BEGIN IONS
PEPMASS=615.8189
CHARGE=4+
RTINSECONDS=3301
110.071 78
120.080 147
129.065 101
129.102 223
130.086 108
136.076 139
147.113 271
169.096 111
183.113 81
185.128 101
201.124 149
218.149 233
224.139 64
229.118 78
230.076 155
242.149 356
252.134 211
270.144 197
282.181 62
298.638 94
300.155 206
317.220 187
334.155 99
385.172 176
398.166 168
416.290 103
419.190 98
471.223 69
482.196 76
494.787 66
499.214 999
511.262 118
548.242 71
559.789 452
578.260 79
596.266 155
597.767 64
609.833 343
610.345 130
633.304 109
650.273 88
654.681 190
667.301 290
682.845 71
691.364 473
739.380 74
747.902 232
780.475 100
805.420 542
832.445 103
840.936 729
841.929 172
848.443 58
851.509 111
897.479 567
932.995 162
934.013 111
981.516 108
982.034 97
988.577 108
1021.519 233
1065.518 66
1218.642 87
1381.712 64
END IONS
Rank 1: [Acetyl]-NIDNPALADIYTEHAHQVVVAK
Confidence in the match: 99%
Modified residues: acetylation on the N-terminus
Formula: C109H170N30O35
Calculated monoisotopic mass: 2459.2445 Da
Intensity explained: 78%
Measured neutral mass: 2459.246 Da
Fragment matches: 110.071 = imm H, 129.065 = a1, 129.102 = y1-H2O, 130.086 = y1-NH3, 136.076 = imm Y, 147.113 = y1, 169.096 = internal-PA, 185.128 = internal-AL, 201.124 = y2-NH3, 218.149 = y2, 229.118 = internal-ID, 230.076 = internal-DN, 242.149 = a2, 252.134 = b2-H2O, 270.144 = b2, 282.181 = internal-PAL, 300.155 = internal-LAD, 317.220 = y3, 385.172 = b3, 398.166 = internal-DNPA, 416.290 = y4, 494.787 = y9++, 499.214 = b4, 578.260 = b5-H2O, 596.266 = b5, 609.833 = y11++, 650.273 = b6-NH3, 654.681 = y18+++, 667.301 = b6, 682.845 = y12-NH3++, 691.364 = y12++, 747.902 = y13++, 780.475 = y7, 805.420 = y14++, 840.936 = y15++, 851.509 = y8, 897.479 = y16++, 932.995 = y17++, 981.516 = y18++, 988.577 = y9, 1218.642 = y11, 1381.712 = y12

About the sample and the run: Taxon: Homo sapiens. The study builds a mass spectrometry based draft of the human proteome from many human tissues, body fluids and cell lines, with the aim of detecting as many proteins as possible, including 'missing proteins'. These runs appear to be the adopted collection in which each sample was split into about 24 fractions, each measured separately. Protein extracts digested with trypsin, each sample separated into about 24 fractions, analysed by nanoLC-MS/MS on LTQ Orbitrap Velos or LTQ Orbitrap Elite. Digestion: trypsin. Fragmentation: HCD.